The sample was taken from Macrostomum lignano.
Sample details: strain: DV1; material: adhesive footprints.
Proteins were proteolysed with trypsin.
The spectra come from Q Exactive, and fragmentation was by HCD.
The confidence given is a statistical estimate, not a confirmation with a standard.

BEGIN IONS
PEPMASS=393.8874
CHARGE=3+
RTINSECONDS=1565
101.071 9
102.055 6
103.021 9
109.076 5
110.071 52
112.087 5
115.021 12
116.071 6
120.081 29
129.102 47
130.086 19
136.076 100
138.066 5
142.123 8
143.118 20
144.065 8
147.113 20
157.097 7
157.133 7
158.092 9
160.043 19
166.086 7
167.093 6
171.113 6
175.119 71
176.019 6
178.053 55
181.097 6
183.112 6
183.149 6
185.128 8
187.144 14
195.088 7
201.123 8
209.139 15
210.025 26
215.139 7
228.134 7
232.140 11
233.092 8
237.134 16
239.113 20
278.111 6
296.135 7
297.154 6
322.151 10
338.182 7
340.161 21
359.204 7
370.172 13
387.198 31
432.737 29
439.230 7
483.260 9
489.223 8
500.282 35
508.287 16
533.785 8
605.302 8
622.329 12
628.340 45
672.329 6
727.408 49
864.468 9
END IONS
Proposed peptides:
* ITTHVQLPDR: near certain, 99%
PTMs: none | Precursor error: -0.3 ppm | Intensity explained: 41% | Bond coverage: 8 of 9 | Species: Macrostomum lignano | Measured neutral mass: 1178.640 Da | Stretches of unproven order: P8-D9
Fragment annotation:
175.12 → y1
110.07 → Imm-H
727.41 → y6
628.34 → y5
500.28 → y4
387.20 → y3
432.74 → y7²⁺
340.16 → internal TTH
187.14 → a2
370.17 → y3-NH3
322.15 → internal TTH-H2O
483.26 → y8²⁺
864.47 → y7
101.07 → Imm-Q
158.09 → y1-NH3
533.79 → y9²⁺
439.23 → internal TTHV
215.14 → b2
338.18 → internal THV
112.09 → Imm-R-NH3